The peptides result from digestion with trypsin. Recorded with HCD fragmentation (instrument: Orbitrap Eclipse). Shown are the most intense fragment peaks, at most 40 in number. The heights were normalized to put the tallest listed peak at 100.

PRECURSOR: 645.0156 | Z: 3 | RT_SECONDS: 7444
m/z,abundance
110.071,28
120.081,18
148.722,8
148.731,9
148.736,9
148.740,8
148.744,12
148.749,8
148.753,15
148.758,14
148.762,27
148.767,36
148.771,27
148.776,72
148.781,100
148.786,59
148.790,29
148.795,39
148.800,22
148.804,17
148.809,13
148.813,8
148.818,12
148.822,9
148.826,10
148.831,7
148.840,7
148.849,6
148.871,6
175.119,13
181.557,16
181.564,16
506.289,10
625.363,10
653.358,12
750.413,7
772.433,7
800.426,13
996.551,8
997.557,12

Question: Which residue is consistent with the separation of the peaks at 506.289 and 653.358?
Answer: A residue mass of 147.068, that of phenylalanine (F), matches the observed gap of 147.069.

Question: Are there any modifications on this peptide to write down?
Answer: Yes, this peptide carries a TMTpro tag on the N-terminus.

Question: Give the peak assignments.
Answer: y1 +R 175.119 | y6 750.413 | y8 +FV 996.551 | b2 +[TMTpro]-SN 506.289 | b3 +F 653.358 | b4 +F 800.426 | a3 625.363 | a4 772.433 | immonium H 110.071 | immonium F 120.081

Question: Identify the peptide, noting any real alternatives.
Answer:
1) [TMTpro]-SNFFHFVLALYDR (high, 99%)